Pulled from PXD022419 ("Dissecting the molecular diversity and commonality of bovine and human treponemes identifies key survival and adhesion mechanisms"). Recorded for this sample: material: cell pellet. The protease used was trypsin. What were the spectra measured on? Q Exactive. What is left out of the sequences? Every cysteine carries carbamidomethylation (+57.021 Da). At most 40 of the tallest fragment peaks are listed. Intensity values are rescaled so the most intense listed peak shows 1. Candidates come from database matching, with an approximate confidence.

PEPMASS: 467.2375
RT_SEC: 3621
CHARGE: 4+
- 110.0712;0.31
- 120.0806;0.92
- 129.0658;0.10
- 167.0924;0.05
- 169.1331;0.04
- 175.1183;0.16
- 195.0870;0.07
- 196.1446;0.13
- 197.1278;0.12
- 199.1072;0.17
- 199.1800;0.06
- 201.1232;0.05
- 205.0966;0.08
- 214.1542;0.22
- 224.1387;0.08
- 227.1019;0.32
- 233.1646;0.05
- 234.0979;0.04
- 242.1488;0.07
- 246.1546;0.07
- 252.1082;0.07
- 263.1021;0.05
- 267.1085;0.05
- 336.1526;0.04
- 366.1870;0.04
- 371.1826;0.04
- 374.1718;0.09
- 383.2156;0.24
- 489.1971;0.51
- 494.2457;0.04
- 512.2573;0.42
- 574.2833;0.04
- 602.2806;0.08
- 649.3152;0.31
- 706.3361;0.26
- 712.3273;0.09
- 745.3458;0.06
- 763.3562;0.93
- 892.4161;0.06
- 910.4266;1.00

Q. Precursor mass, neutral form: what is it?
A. 1864.921 Da [(m/z − 1.00728) × 4].

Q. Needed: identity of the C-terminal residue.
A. Arginine, written R.

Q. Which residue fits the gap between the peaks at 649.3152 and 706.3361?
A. Delta = 57.0209; match: glycine (G) (residue mass 57.0215).

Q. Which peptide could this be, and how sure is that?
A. QIPEFDLIFGGHEHAR
Posterior probability: 99%

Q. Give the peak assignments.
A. 910.43 y(8); 763.36 y(7); 120.08 imm(F); 489.20 internal PEFD; 512.26 y(4); 227.10 internal PE; 649.32 y(5); 110.07 imm(H); 706.34 y(6); 383.22 y(3); 214.15 a(2); 199.11 internal PE-CO; 175.12 y(1); 712.33 b(6)-H2O; 374.17 internal PEF; 205.10 internal FG; 602.28 internal PEFDL; 224.14 b(2)-H2O; 246.15 y(2); 242.15 b(2); 195.09 internal GH; 252.11 internal GGH; 745.35 y(7)-H2O; 892.42 y(8)-H2O; 263.10 internal FD; 267.11 internal HE; 167.09 internal GH-CO; 494.25 y(4)-H2O; 366.19 y(3)-NH3

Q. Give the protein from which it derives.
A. 2',3'-cyclic-nucleotide 2'-phosphodiesterase/3'-nucleotidase (HMPREF9195_00555, A0AA87TFS9, Treponema medium), residues 275 to 290 (not unique: other genes encoding it, 1).

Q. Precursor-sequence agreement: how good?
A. Theory gives m/z 467.2378; the error is then -0.6 ppm.

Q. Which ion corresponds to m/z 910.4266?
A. The peak at m/z 910.4266 comes from y(8), that is, the last 8 residues (FGGHEHAR), charge 1+.

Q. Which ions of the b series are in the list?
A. b2.